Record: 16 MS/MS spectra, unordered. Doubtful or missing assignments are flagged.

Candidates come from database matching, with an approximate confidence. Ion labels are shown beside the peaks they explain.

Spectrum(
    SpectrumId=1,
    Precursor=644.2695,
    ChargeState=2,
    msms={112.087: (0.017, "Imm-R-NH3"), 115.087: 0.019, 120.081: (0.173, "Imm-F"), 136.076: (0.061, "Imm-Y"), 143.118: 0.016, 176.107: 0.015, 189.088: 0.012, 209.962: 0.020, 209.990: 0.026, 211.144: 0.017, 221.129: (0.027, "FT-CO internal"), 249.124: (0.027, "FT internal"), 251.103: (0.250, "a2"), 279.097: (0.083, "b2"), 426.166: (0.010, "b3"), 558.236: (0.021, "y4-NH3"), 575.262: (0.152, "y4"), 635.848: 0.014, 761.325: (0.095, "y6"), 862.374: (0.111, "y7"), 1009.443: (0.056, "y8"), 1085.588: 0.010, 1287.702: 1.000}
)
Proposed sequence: DYFTGEPC[+71.0371]ER [high, 90%]
Protein match: tRNA uridine(34) hydroxylase (trhO, O31457) | Species: Bacillus subtilis

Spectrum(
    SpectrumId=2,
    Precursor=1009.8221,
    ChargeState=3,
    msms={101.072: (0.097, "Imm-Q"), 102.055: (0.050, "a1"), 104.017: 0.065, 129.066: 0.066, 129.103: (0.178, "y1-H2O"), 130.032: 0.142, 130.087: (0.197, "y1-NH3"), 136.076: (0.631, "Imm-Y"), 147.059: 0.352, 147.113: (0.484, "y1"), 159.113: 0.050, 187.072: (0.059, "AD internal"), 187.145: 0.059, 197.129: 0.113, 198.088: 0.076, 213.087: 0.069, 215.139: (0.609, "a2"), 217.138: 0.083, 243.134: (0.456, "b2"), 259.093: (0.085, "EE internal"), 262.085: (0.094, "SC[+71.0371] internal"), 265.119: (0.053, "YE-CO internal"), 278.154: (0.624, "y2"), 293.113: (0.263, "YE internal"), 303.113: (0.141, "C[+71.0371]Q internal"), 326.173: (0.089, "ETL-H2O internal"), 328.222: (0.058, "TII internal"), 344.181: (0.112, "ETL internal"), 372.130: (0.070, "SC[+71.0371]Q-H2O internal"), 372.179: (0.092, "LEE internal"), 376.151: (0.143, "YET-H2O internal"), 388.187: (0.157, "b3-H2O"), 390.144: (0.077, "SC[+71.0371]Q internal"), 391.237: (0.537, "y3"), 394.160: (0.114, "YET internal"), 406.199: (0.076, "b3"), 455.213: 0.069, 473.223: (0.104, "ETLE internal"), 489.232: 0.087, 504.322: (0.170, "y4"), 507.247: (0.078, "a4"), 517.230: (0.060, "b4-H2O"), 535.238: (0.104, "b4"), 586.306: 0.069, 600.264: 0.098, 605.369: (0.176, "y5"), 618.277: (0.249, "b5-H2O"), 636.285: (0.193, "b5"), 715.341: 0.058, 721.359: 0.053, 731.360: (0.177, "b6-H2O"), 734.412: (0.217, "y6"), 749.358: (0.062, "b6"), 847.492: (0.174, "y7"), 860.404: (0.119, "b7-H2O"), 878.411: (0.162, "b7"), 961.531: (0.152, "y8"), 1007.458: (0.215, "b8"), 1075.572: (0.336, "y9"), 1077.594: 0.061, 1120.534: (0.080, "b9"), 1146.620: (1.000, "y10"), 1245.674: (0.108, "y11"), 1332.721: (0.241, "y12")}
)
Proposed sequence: EIYETLEEIADSC[+71.0371]QSVANNLETIIMK [high, 90%]
Protein match: UPF0111 protein YkaA (ykaA, O34454) | Species: Bacillus subtilis

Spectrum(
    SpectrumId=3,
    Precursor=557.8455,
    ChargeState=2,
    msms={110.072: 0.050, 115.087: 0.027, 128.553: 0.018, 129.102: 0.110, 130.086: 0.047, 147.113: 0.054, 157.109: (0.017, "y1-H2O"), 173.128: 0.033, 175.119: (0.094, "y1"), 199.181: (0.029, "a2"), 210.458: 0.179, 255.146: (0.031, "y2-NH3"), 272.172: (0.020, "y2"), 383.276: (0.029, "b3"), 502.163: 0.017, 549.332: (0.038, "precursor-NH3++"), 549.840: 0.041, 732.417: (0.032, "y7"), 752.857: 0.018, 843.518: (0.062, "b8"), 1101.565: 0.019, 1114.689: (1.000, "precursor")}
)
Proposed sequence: ILRGGAFKPR [high, 90%]
Matched intensity: 69% | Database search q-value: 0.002 | Protein match: Protein AroA(G) (aroA, P39912) | Species: Bacillus subtilis

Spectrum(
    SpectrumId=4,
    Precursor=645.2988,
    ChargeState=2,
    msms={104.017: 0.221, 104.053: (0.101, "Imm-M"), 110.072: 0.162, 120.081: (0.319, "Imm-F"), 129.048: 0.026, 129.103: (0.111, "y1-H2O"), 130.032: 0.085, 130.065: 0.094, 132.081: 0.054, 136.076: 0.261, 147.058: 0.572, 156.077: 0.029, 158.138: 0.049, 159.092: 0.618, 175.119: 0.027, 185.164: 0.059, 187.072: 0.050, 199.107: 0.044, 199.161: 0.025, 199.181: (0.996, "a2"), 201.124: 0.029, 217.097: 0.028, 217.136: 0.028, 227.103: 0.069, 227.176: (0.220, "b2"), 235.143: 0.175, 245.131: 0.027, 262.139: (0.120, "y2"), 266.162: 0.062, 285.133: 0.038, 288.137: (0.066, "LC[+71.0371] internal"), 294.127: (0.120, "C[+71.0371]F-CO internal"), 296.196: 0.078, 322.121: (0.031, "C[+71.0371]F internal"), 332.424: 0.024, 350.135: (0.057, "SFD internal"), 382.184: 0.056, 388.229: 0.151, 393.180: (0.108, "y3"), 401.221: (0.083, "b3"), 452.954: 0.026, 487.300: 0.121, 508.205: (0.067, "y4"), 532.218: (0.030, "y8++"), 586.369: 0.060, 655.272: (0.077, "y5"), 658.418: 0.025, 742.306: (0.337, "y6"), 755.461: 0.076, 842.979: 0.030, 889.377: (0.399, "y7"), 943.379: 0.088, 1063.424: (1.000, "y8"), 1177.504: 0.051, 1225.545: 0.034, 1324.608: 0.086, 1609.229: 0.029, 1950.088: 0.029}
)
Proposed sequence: LLC[+71.0371]FSFDMDK [high, 90%]
Protein match: 5-amino-6-(5-phospho-D-ribitylamino)uracil phosphatase YwtE (ywtE, P96741) | Species: Bacillus subtilis

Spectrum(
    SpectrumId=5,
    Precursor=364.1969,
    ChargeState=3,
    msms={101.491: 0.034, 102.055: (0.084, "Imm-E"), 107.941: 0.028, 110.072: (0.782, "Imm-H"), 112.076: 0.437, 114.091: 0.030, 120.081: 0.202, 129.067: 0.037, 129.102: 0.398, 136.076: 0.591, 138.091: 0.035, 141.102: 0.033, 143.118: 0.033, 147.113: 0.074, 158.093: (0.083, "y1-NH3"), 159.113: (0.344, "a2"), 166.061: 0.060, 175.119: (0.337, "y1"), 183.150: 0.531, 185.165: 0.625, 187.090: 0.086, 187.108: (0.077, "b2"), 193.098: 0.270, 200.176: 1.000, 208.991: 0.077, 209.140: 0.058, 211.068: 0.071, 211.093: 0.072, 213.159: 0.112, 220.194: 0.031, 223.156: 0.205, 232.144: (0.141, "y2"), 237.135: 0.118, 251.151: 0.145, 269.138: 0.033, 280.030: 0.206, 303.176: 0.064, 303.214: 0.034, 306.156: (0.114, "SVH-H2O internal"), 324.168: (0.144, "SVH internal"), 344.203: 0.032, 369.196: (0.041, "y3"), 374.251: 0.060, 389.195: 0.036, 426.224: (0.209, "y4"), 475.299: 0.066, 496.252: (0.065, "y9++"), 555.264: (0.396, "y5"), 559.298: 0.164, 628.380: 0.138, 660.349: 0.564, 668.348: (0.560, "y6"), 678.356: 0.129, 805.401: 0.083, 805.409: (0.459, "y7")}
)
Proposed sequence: VSVHLEGHGR [very high, 99%]
Matched intensity: 35% | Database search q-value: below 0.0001 | Protein match: Surfactin synthase subunit 1 (srfAA, P27206) | Species: Bacillus subtilis

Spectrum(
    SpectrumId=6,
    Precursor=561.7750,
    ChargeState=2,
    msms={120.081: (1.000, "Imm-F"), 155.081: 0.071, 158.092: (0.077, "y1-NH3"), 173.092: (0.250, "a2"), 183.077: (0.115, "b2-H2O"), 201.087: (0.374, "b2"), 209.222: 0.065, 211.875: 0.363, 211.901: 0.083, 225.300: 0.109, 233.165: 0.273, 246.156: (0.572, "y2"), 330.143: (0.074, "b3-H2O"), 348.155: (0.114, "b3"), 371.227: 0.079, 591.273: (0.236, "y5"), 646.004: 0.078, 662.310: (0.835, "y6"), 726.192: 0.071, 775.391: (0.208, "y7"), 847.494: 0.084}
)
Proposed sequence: EAFIATEDAR [very high, 99%]
Matched intensity: 75% | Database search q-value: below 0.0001 | Protein match: Penicillin-binding protein 1A/1B (ponA, P39793) | Species: Bacillus subtilis

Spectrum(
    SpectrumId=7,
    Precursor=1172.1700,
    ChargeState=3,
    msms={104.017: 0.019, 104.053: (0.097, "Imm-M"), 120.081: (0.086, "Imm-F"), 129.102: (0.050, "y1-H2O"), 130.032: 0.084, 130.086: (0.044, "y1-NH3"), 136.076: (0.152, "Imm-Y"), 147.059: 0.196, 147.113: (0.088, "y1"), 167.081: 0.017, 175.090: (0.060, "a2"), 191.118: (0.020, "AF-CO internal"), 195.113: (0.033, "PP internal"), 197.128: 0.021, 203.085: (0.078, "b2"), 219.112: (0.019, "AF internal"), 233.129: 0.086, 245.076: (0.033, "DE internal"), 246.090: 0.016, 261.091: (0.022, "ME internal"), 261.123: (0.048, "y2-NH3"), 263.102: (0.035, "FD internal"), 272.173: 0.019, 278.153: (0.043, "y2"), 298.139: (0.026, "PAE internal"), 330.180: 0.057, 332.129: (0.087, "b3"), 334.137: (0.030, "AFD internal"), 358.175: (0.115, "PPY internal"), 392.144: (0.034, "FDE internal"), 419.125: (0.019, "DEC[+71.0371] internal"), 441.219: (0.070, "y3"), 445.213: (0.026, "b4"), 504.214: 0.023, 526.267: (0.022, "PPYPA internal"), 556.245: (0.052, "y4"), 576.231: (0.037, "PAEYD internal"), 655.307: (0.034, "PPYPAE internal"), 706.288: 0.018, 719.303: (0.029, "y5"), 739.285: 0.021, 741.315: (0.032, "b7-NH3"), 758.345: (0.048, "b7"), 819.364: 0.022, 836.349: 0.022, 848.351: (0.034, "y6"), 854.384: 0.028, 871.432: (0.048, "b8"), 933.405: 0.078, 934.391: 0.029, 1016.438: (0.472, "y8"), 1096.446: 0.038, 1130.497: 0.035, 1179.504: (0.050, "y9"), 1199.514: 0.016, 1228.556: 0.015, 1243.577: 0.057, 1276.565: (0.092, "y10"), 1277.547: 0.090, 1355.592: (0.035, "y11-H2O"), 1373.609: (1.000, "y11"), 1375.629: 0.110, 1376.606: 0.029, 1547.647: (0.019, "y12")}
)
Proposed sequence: AMEIQNALGSDIMMAFDEC[+71.0371]PPYPAEYDYMK [high, 90%]
Protein match: Queuine tRNA-ribosyltransferase (tgt, O32053) | Species: Bacillus subtilis

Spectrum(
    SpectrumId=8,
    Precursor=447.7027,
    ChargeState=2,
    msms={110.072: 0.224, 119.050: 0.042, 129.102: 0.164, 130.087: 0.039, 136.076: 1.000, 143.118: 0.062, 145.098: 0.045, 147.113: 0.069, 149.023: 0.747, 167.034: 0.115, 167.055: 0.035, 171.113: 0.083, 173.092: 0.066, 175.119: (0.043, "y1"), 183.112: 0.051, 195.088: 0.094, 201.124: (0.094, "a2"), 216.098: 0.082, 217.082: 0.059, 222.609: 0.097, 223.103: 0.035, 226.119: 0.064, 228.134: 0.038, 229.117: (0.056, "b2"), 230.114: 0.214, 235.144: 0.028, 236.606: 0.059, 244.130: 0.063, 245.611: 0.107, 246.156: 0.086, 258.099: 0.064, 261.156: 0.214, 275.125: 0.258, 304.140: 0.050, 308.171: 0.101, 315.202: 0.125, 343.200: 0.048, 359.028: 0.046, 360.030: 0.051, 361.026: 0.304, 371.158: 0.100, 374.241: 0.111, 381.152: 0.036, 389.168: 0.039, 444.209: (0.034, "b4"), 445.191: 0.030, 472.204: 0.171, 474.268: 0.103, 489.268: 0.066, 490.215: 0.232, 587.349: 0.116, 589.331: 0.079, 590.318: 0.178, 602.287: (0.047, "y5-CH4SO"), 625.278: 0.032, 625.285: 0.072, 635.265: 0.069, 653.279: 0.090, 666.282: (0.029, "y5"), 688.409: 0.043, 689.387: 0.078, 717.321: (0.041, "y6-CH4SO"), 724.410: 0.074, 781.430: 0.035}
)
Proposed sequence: LDNTEM(ox)R [high, 90%]
Matched intensity: 5% | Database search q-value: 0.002 | Protein match: GTPase Der (der, P50743) | Species: Bacillus subtilis

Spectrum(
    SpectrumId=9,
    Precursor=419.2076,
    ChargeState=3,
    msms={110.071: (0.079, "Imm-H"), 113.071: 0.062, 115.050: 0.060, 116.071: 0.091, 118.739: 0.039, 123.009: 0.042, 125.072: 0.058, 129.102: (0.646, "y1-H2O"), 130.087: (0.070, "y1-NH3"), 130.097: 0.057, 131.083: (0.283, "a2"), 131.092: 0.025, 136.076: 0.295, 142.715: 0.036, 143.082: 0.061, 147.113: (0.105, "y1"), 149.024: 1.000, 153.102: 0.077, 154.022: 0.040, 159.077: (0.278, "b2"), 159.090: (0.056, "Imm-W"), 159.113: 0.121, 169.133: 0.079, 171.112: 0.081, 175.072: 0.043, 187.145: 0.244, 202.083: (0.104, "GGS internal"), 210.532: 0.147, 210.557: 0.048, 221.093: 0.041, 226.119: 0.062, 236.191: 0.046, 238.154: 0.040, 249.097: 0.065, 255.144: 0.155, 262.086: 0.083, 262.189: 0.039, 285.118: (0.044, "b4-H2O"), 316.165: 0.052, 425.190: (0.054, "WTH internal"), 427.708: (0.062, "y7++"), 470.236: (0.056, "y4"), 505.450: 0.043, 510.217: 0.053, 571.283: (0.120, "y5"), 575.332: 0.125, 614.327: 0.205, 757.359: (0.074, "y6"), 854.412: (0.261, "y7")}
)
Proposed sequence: TGGSVPWTHGEK [very high, 99%]
Matched intensity: 38% | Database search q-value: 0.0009 | Protein match: Uncharacterized peptidase YuxL (yuxL, P39839) | Species: Bacillus subtilis

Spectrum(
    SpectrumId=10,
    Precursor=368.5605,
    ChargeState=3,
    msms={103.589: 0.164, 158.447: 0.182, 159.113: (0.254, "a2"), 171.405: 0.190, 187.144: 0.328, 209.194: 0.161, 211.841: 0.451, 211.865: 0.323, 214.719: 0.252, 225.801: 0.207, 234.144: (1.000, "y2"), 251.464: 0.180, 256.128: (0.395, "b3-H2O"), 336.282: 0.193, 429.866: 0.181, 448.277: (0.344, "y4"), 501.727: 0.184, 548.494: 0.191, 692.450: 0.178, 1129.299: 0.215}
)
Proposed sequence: VSSVLGLTISK [low, 60%]

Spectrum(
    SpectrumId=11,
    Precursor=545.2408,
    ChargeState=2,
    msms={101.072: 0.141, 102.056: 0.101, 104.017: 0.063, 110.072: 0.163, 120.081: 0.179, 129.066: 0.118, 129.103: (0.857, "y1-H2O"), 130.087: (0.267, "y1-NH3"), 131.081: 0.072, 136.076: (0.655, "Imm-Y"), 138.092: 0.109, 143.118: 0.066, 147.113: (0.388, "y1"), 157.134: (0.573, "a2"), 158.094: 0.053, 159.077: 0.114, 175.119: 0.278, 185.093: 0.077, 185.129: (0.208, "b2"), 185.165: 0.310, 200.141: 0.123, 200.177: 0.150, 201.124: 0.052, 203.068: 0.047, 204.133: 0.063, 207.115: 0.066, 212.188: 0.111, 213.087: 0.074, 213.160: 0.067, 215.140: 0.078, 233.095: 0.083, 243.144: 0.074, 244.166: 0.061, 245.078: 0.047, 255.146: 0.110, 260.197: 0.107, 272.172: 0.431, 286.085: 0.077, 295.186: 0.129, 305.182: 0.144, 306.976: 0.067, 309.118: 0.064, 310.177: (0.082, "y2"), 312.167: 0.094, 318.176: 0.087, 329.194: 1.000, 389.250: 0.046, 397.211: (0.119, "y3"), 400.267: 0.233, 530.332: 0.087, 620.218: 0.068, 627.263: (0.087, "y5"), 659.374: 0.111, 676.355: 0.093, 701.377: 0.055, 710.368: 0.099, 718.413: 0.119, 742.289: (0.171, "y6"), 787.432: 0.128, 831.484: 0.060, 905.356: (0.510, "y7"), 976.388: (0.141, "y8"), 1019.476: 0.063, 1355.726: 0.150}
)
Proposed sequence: LAYDDDSYK [very high, 99%]
Matched intensity: 38% | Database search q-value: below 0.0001 | Protein match: 3'-5' exonuclease DinG (dinG, P54394) | Species: Bacillus subtilis

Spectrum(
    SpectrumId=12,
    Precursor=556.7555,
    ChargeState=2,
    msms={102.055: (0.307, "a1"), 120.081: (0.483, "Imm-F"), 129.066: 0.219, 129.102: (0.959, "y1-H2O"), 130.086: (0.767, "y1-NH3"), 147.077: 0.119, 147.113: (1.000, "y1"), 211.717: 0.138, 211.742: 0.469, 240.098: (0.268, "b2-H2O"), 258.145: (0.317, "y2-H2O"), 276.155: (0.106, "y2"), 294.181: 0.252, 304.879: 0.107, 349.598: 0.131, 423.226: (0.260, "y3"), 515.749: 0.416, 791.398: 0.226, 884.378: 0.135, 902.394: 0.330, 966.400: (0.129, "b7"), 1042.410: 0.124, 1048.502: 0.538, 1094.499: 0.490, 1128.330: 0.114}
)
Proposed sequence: EQM(ox)REFEK [high, 90%]
Matched intensity: 55% | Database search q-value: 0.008 | Protein match: Protein translocase subunit SecA (secA, P28366) | Species: Bacillus subtilis

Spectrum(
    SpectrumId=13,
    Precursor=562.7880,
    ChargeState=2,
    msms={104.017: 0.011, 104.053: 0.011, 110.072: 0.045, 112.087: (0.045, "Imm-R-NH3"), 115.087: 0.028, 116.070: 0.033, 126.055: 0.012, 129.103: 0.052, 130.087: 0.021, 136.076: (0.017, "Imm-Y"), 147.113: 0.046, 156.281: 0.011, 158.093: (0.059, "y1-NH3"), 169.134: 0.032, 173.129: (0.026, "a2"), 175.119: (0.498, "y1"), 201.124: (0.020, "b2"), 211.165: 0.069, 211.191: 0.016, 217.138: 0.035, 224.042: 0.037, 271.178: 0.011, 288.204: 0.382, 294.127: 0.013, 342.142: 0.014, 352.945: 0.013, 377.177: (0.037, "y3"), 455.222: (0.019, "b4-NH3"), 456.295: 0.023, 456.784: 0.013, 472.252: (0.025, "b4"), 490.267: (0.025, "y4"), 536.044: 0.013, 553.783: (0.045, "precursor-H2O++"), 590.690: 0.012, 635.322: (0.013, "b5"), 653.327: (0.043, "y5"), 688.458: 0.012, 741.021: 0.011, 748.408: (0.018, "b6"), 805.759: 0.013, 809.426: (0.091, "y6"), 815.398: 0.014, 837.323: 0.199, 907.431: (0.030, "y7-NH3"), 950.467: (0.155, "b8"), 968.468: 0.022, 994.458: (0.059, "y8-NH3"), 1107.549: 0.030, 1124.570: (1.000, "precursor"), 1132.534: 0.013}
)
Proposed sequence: LSDRYISDR [very high, 99%]
Matched intensity: 64% | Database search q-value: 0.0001 | Protein match: Negative regulator of genetic competence ClpC/MecB (clpC, P37571) | Species: Bacillus subtilis

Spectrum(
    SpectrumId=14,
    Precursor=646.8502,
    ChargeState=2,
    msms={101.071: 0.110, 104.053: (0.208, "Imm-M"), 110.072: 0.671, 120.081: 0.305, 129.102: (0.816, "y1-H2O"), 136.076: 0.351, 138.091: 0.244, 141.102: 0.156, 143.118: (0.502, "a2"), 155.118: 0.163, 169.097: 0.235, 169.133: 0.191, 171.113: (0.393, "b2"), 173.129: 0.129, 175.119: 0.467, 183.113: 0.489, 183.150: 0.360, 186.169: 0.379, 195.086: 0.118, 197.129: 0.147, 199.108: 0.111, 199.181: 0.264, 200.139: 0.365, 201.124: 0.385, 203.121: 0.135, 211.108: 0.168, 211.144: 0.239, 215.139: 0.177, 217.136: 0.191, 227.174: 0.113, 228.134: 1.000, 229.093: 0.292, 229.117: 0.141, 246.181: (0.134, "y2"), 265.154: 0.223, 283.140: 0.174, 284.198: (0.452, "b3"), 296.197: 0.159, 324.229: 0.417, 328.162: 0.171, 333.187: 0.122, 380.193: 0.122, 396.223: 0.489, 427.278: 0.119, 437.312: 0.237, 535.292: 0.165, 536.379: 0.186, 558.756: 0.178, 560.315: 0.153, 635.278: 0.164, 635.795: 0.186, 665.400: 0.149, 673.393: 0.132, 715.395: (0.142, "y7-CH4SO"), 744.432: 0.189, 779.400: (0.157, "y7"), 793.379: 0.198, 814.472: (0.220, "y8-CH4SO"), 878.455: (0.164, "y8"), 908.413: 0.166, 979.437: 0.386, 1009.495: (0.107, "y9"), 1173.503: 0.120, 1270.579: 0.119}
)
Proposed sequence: GLLMVM(ox)SGIEVK [high, 90%]
Matched intensity: 20% | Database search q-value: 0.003 | Protein match: Probable inactive metalloprotease YmfF (ymfF, O31764) | Species: Bacillus subtilis

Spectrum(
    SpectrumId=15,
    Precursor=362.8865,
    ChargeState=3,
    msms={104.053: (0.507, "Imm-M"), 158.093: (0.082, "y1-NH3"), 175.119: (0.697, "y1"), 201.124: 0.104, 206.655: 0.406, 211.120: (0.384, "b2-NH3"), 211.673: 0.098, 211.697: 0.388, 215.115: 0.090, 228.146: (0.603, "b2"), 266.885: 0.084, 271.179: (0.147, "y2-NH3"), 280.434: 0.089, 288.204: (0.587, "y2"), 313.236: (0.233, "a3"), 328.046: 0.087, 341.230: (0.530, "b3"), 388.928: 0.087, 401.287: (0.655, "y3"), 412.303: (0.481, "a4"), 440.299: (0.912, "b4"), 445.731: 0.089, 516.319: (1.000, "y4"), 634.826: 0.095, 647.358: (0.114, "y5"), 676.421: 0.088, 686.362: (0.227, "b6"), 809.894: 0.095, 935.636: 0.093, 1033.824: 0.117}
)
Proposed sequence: ARLVMDLIR [very high, 99%]
Matched intensity: 78% | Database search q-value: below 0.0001 | Protein match: Large ribosomal subunit protein uL22 (rplV, P42060) | Species: Bacillus subtilis

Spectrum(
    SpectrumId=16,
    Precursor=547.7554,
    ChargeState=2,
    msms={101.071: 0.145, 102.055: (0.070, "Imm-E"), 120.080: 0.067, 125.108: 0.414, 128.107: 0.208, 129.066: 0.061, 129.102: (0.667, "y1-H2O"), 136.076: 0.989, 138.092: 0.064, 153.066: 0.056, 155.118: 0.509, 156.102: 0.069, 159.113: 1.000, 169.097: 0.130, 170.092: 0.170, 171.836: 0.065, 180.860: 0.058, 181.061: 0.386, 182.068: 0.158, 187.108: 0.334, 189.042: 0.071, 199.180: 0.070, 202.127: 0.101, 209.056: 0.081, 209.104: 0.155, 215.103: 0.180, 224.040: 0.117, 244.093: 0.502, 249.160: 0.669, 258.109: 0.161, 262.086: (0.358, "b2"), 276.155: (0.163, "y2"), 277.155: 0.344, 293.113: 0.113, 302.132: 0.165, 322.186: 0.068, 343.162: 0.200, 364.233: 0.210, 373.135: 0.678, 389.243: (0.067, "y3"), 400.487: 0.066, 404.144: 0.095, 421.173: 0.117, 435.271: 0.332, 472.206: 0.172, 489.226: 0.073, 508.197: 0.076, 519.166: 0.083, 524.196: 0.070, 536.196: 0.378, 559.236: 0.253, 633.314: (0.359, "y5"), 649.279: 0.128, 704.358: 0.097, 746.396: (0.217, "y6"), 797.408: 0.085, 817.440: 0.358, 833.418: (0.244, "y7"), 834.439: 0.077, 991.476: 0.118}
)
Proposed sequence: NM(ox)SIDELEK [high, 90%]
Matched intensity: 16% | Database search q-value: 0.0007 | Protein match: 1-deoxy-D-xylulose-5-phosphate synthase (dxs, P54523) | Species: Bacillus subtilis

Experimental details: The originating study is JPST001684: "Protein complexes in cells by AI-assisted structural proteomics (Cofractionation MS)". This sample is of Bacillus subtilis subsp. subtilis str. 168 origin. Protease used: trypsin. MS/MS acquired on Q Exactive.